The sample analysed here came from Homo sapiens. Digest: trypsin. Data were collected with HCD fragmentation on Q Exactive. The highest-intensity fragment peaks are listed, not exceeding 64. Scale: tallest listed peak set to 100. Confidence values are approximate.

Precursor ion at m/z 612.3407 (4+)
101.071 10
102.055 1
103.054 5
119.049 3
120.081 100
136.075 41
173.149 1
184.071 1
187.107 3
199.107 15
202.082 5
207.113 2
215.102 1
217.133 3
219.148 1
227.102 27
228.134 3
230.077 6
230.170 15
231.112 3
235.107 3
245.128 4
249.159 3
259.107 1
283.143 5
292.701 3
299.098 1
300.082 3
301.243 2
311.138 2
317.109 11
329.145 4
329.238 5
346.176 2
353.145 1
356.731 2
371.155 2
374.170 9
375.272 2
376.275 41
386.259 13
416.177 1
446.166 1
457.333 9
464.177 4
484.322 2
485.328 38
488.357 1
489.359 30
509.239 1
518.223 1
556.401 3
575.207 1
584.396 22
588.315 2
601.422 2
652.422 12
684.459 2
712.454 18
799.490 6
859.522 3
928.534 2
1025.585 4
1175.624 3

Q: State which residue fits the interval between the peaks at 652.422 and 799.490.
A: Here the gap is 147.068, a match for phenylalanine (F) with its residue mass of 147.068.

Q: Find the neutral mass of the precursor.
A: Result 2445.334 Da; calc: (m/z − 1.00728) × 4.

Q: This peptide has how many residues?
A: Residue count: 17.

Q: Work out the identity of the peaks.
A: 101.071 = imm(Q), 102.055 = imm(E), 120.081 = imm(F), 136.075 = imm(Y), 184.071 = int SN-H2O, 187.107 = int DV-CO, 199.107 = int PE-CO, 202.082 = int SN, 207.113 = int FS-CO, 215.102 = int DV, 217.133 = int FP-CO, 227.102 = int PE, 228.134 = int VQ, 230.077 = int ND, 230.170 = cleaved tag, 235.107 = int FS, 245.128 = int FP, 283.143 = int FY-CO, 299.098 = int SND-H2O, 301.243 = a1+, 311.138 = int FY, 317.109 = int SND, 329.145 = int NDV, 329.238 = b1+, 374.170 = int FPE, 376.275 = y1+, 386.259 = b2+, 416.177 = int SNDV, 457.333 = a3+, 464.177 = int FSND, 485.328 = b3+, 489.359 = y2+, 556.401 = a4+, 584.396 = b4+, 652.422 = y3+, 684.459 = a5+, 712.454 = b5+, 799.490 = y4+, 859.522 = b6+, 928.534 = y5+, 1025.585 = y6+, 1175.624 = b9+

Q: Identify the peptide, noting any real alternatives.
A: (tmt)-VGVVQFSNDVFPEFYLK(tmt) - 99%

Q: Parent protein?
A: Collagen alpha-3(VI) chain (COL6A3, P12111), residues 1475 to 1491.

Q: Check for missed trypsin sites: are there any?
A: None were missed.

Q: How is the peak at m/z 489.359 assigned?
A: The peak at m/z 489.359 comes from y2+, that is, the last 2 residues (LK), charge 1+.